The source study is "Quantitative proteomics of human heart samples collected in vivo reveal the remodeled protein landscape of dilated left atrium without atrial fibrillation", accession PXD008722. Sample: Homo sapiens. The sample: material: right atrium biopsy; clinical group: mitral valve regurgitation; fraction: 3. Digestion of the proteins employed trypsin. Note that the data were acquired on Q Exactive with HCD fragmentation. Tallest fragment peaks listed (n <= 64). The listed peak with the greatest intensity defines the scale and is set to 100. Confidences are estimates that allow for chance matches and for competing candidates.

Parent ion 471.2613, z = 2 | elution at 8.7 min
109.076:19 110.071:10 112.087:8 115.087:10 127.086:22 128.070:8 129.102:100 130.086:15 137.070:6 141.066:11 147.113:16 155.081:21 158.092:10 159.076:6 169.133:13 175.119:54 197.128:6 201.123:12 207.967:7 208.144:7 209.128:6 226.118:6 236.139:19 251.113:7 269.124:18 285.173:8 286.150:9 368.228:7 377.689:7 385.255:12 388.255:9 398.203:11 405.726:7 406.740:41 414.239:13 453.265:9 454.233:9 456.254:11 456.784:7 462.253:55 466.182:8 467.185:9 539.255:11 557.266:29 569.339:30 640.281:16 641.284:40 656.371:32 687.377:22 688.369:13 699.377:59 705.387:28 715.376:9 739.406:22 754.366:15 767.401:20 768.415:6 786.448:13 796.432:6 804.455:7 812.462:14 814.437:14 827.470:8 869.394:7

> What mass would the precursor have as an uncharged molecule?
Neutral mass: 940.508 Da; formula: (m/z − 1.00728) × 2.

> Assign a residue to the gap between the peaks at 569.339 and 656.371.
A residue mass of 87.032, that of serine (S), matches the observed gap of 87.032.

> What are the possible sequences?
ERSPSPLR - 98%

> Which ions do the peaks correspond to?
y1+ at 175.119, y3+ at 385.255, y5+ at 569.339, y5++ at 285.173, y6+ at 656.371, y7++ at 406.740, b2+ at 286.150, b5+ at 557.266, b7+ at 767.401, y1-NH3+ at 158.092, y3-NH3+ at 368.228, b2-NH3+ at 269.124, b5-H2O+ at 539.255, a7+ at 739.406, parent-H2O++ at 462.253, Imm-R-NH3 at 112.087

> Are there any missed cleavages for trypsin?
The count is 1, after R2.